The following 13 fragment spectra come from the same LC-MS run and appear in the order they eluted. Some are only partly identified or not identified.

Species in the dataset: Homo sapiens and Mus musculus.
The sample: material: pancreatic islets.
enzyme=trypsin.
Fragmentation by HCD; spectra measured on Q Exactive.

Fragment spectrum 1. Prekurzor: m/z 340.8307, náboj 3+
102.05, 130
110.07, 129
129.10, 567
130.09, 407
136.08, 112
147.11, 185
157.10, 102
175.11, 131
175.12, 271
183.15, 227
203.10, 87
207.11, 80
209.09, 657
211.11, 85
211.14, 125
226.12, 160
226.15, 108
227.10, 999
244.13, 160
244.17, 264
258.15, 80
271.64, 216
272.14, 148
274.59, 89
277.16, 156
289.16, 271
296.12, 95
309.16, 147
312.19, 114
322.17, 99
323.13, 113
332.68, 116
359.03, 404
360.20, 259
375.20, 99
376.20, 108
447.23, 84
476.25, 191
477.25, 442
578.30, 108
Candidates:
* KEEEGSANR picked at isotope +1 (probable, 85%)
Modifications: none
Annotated peaks:
y1: 175.12
y2: 289.16
y3: 360.20
y4: 447.23
b2: 258.15
y2-NH3: 272.14
imm E: 102.05

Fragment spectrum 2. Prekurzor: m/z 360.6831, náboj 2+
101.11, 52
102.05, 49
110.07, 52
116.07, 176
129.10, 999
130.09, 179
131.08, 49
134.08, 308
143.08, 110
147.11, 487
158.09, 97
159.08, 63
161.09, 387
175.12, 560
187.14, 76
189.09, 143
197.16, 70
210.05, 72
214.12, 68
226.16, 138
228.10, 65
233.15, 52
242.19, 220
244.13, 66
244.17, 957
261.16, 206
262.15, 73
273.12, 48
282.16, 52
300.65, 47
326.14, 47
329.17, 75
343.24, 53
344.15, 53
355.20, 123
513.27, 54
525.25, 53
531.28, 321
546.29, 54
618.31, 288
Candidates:
* TSGTEPK picked at isotope +1 (confident, 98%)
Modifications: none
Annotated peaks:
y1: 147.11
y2: 244.17
y5: 531.28
y6: 618.31
b2: 189.09
y1-H2O: 129.10
y1-NH3: 130.09
y2-H2O: 226.16
y3-H2O: 355.20
y5-H2O: 513.27
y6-H2O^2: 300.65
b3-H2O: 228.10
a2: 161.09
internal-GT-CO: 131.08
internal-GT: 159.08
imm K: 101.11
imm E: 102.05

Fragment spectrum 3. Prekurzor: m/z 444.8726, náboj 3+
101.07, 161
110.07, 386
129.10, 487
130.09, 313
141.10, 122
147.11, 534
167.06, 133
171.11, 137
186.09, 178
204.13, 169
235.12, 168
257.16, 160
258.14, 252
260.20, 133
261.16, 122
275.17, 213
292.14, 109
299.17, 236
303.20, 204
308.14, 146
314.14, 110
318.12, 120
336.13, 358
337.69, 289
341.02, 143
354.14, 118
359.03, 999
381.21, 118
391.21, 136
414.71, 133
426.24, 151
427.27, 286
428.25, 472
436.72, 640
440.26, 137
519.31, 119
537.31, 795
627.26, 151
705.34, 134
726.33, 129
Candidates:
* KRN(+0.98)EDEDSPNK (unlikely, 35%)
* LPC(+57.02)QASSC(+57.02)PAGGK (unlikely, 15%)
* KRNEDEDSPN(+0.98)K (unlikely, 10%)
Annotated peaks for the first candidate:
y1: 147.11
y2: 261.16
y1-H2O: 129.10
y1-NH3: 130.09
b5-NH3: 627.26
b5-NH3^2: 314.14

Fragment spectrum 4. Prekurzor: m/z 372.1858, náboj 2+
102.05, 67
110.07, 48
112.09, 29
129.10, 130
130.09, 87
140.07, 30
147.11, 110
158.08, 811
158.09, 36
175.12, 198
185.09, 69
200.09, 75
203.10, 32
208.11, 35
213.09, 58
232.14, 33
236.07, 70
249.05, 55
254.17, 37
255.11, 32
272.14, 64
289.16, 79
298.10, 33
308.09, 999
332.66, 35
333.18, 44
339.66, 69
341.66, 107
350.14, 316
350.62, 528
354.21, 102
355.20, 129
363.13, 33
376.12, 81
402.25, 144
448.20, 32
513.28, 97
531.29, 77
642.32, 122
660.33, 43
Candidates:
* T(-18.01)EEAVGR (likely, 70%)
* TE(-18.01)EAVGR (unlikely, 20%)
Annotated peaks for the first candidate:
y1: 175.12
y2: 232.14
y4: 402.25
y5: 531.29
y6: 660.33
b2: 213.09
y1-NH3: 158.09
y5-H2O: 513.28
y6-H2O: 642.32
a2: 185.09
imm E: 102.05
imm R-NH3: 112.09

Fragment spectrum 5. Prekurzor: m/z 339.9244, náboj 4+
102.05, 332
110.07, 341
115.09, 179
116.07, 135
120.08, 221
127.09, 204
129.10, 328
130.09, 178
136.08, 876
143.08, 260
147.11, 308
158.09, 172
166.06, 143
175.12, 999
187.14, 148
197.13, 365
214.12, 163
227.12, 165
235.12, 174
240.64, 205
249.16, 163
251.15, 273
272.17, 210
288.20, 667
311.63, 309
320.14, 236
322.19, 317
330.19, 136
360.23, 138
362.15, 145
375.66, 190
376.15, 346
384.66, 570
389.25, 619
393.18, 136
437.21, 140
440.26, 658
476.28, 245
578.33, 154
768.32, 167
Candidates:
* KN(+0.98)HEEEISTLR (probable, 95%)
Modifications: deamidation on N2
Annotated peaks:
y1: 175.12
y2: 288.20
y3: 389.25
y4: 476.28
b5^2: 320.14
b6: 768.32
b6^2: 384.66
y1-NH3: 158.09
b5-NH3^2: 311.63
b6-H2O^2: 375.66
b6-NH3^2: 376.15
imm E: 102.05
imm H: 110.07

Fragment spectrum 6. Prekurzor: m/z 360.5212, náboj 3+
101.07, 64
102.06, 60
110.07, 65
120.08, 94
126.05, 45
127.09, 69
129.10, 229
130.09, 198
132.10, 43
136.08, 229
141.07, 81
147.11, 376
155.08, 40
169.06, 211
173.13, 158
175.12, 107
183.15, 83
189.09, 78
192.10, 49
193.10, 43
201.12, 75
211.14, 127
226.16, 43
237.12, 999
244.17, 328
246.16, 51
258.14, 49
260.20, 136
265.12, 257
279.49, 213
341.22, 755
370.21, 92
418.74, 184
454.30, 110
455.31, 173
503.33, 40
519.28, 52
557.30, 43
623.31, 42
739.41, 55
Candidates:
* EGGPN(+0.98)NHLLK (possible, 45%)
* EGGPNN(+0.98)HLLK (unlikely, 35%)
Annotated peaks for the first candidate:
y1: 147.11
y2: 260.20
y6: 739.41
y6^2: 370.21
y7^2: 418.74
y7^3: 279.49
y1-H2O: 129.10
y1-NH3: 130.09
b2-H2O: 169.06
a1: 102.06
imm H: 110.07

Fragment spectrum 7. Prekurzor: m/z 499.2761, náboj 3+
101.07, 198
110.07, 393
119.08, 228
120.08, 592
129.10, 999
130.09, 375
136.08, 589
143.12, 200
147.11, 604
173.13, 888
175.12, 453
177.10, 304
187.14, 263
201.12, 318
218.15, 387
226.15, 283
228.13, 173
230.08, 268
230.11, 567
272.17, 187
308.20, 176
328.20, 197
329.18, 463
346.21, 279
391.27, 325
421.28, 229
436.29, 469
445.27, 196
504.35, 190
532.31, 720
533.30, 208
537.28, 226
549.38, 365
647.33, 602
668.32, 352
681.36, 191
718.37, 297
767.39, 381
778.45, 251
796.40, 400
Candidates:
* KPPLLNN(+0.98)ADSVQAK (likely, 70%)
* KPPLLN(+0.98)NADSVQAK (unlikely, 30%)
Annotated peaks for the first candidate:
y1: 147.11
y2: 218.15
y3: 346.21
y4: 445.27
y5: 532.31
y6: 647.33
y7: 718.37
b2: 226.15
b4: 436.29
b5: 549.38
b7: 778.45
y1-H2O: 129.10
y1-NH3: 130.09
y2-NH3: 201.12
y3-H2O: 328.20
y3-NH3: 329.18
internal-PPL: 308.20
internal-PPLL: 421.28
imm Q: 101.07

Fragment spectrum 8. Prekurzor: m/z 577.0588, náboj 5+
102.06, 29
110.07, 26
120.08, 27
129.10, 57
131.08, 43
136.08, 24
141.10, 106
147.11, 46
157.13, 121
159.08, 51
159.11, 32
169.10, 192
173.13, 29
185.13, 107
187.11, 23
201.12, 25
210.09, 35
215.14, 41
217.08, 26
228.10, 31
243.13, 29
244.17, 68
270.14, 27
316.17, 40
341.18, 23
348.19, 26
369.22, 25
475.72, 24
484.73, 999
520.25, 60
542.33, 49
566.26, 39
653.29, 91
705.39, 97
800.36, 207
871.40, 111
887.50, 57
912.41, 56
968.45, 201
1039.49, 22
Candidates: unknown

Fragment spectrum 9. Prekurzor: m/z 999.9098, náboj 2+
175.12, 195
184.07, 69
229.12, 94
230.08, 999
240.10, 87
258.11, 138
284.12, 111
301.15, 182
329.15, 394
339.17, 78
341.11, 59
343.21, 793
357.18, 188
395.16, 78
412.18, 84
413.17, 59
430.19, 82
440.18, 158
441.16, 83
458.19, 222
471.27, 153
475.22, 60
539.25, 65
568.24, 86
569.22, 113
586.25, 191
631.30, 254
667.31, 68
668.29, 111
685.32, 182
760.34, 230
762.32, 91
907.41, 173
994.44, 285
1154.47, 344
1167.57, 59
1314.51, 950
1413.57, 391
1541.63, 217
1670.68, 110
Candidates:
* NN(+0.98)VEQVC(+57.02)C(+57.02)SFEC(+57.02)QPAR (likely, 65%)
* N(+0.98)NVEQVC(+57.02)C(+57.02)SFEC(+57.02)QPAR (unlikely, 35%)
Annotated peaks for the first candidate:
y1: 175.12
y3: 343.21
y4: 471.27
y5: 631.30
y6: 760.34
y7: 907.41
y8: 994.44
y9: 1154.47
y10: 1314.51
y11: 1413.57
y12: 1541.63
y13: 1670.68
b2: 230.08
b3: 329.15
b4: 458.19
b5: 586.25
b6: 685.32
y12-H2O^2: 762.32
b4-H2O: 440.18
b4-NH3: 441.16
b5-H2O: 568.24
b5-NH3: 569.22
b6-H2O: 667.31
b6-NH3: 668.29
a3: 301.15
a4: 430.19
internal-VE: 229.12
internal-EQ-H2O: 240.10
internal-EQ: 258.11
internal-VEQ-H2O: 339.17
internal-VEQ: 357.18

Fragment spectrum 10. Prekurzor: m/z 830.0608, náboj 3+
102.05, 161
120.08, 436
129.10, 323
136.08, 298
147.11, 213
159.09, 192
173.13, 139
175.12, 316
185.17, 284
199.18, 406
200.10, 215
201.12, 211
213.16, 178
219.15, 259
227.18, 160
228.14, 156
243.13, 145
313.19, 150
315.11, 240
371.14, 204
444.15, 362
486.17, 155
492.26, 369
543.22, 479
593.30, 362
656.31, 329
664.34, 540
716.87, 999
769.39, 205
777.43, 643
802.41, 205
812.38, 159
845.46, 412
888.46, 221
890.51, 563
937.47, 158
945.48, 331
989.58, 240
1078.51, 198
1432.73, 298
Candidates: unidentified

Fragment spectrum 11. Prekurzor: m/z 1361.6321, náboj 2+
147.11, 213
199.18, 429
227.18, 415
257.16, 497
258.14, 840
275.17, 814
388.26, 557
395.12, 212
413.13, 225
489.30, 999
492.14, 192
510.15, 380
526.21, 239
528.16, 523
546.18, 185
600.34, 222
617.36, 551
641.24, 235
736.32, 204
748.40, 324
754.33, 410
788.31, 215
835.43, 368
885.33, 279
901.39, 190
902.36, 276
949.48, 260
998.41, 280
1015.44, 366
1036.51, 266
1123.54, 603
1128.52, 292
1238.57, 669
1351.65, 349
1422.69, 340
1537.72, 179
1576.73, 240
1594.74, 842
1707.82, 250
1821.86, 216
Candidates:
* LLEDGED(-18.01)FNLGDALDSSNSMQTIQK (unlikely, 35%)
* LLED(-18.01)GEDFNLGDALDSSNSMQTIQK (unlikely, 35%)
* LLEDGE(-18.01)DFNLGDALDSSNSMQTIQK (unlikely, 10%)
* LLE(-18.01)DGEDFNLGDALDSSNSMQTIQK (unlikely, 10%)
Annotated peaks for the first candidate:
y1: 147.11
y2: 275.17
y3: 388.26
y4: 489.30
y5: 617.36
y6: 748.40
y7: 835.43
y8: 949.48
y9: 1036.51
y10: 1123.54
y11: 1238.57
y12: 1351.65
y13: 1422.69
y14: 1537.72
y15: 1594.74
y16: 1707.82
y17: 1821.86
b2: 227.18
b8: 901.39
b9: 1015.44
b10: 1128.52
y2-H2O: 257.16
y2-NH3: 258.14
y5-NH3: 600.34
y15-H2O: 1576.73
b7-H2O: 736.32
b9-NH3: 998.41
a2: 199.18

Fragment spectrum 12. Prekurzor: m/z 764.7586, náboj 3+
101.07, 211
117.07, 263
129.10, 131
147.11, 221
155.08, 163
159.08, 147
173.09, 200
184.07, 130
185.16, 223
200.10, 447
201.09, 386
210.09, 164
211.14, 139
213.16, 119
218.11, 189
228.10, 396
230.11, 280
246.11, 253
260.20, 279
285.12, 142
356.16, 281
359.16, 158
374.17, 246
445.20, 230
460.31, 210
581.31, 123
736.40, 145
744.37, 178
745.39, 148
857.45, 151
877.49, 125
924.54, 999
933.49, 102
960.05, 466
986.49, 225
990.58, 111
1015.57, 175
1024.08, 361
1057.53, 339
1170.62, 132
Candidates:
* (+57.02)-STQAPLIIRPDSGNPLDTVLK (unlikely, 35%)
Annotated peaks:
y1: 147.11
y2: 260.20
y4: 460.31
y17^2: 924.54
y18^2: 960.05
y19^2: 1024.08
b2: 246.11
b3: 374.17
b4: 445.20
y1-H2O: 129.10
y19-NH3^2: 1015.57
b2-H2O: 228.10
b3-H2O: 356.16
b14-H2O^2: 745.39
a1: 117.07
a2: 218.11
internal-VL-CO: 185.16
internal-QA: 200.10
internal-PL: 211.14
internal-VL: 213.16
internal-TQ: 230.11
imm Q: 101.07

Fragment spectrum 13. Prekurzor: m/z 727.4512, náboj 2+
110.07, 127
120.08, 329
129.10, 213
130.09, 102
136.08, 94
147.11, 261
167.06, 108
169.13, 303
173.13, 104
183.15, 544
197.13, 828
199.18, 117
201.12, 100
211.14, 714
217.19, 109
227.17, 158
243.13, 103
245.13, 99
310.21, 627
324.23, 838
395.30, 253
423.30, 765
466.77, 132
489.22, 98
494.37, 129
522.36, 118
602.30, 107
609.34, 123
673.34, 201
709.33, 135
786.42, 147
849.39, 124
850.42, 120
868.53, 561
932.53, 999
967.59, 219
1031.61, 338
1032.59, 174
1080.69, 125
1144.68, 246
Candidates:
* VPIIVPIMM(+15.99)LAIK (unlikely, 20%)
* VPIIVPIM(+15.99)MLAIK (unlikely, 15%)
Annotated peaks for the first candidate:
y1: 147.11
y8: 932.53
y8^2: 466.77
y9: 1031.61
y10: 1144.68
b2: 197.13
b3: 310.21
b4: 423.30
b5: 522.36
y1-H2O: 129.10
y1-NH3: 130.09
y8-CH4SO: 868.53
a2: 169.13
a4: 395.30
a5: 494.37
internal-PI-CO: 183.15
internal-II-CO: 199.18
internal-PI: 211.14
internal-II: 227.17
internal-PII: 324.23
internal-PIMM(+15.99): 489.22
internal-PIMM(+15.99)L: 602.30
internal-PIMM(+15.99)LA: 673.34